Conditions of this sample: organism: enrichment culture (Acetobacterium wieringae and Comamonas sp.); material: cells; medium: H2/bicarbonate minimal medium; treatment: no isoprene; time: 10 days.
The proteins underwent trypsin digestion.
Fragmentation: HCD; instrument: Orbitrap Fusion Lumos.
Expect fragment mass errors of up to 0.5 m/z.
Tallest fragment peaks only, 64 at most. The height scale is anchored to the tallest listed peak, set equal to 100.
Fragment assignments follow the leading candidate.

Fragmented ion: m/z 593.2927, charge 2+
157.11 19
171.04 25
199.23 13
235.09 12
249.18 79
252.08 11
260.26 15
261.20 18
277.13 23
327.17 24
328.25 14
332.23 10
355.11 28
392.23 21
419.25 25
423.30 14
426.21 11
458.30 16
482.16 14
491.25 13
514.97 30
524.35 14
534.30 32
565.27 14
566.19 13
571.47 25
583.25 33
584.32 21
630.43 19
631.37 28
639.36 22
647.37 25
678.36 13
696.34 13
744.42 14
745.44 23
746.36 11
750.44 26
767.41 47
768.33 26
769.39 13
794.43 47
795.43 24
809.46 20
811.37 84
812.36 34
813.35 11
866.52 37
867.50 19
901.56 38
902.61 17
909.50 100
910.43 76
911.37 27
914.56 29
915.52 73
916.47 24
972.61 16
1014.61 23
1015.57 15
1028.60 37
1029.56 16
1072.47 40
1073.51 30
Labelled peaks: {"a(2)": 249.18, "y(2)": 261.20, "b(2)": 277.13, "y(3)": 332.23, "b(3)": 392.23, "y(4)": 419.25, "y(5)": 534.30, "y(6)": 647.37, "b(6)": 767.41, "b(6) iso1": 768.33, "y(7)": 794.43, "y(7) iso1": 795.43, "y(8)": 909.50, "y(9)": 1072.47, "y(9) iso1": 1073.51}
Peptide candidates:
- IYDFIDSANK	very strong, 99%
Modified residues: none | Chemical formula: C54H80N12O18 | Theoretical neutral mass: 1184.5714 Da | Mass error: -0.4 ppm | Share of listed intensity explained: 32% | Cleavages seen: 8 of 9 | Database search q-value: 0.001 | Order not shown by the fragments: N9-K10